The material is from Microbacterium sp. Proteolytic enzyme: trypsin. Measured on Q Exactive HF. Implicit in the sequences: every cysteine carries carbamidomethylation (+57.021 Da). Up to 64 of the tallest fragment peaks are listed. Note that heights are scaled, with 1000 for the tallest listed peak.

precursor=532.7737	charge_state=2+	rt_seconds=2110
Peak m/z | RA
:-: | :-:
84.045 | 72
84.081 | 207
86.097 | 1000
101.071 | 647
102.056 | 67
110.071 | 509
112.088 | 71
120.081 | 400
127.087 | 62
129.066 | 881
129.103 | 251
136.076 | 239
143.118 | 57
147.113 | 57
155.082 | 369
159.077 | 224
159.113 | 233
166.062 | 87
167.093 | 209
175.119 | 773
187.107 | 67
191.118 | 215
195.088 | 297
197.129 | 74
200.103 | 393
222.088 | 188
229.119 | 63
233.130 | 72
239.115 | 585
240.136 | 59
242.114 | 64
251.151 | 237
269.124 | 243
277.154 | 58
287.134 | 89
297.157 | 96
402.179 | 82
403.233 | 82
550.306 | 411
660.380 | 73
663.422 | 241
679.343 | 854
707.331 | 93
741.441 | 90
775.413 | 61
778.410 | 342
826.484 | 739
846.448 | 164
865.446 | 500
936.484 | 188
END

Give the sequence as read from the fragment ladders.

The precursor is at m/z 532.7737, its charge is 2+, and its neutral mass is 1063.533 Da.

With water plus a proton (19.018) as the starting point, the y ladder from the C-terminus reads:
y1 175.119: +156.101 = R
y3 403.233: +228.114 = tentatively D + L/I, or E + V, order unknown
y4 550.306: +147.073 = F
y5 679.343: +129.037 = E
y6 778.410: +99.067 = V
y7 865.446: +87.036 = S
y8 936.484: +71.038 = A
Gap between the last y ion and the whole peptide (MH+): 128.06 = tentatively Q, or A + G, order unknown

b-ion series, N-terminus onward, starting at 1.007 (a proton):
b? 129.066: +128.059 = tentatively Q, or A + G, order unknown
b? 200.103: +71.037 = A
b? 287.134: +87.031 = S

Sequence with mass gaps: <128.059>ASVEF<228.114>R.

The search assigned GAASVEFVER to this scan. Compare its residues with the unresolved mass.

128.059: GA, 128.059 by calculation
228.114: VE, 228.111 by calculation
The whole peptide comes to 1063.530 Da, against 1063.533 measured.

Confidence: high, 99%
Identified fragments:
mz,ion
175.119,y1
403.233,y3
550.306,y4
679.343,y5
778.410,y6
865.446,y7
936.484,y8
129.066,b2
200.103,b3
287.134,b4
269.124,b4-H2O
101.071,a2
159.077,int(AS)
159.113,int(SV-CO)
187.107,int(SV)
229.119,int(VE)
84.045,imm. E-H2O
102.056,imm. E
112.088,imm. R-NH3
120.081,imm. F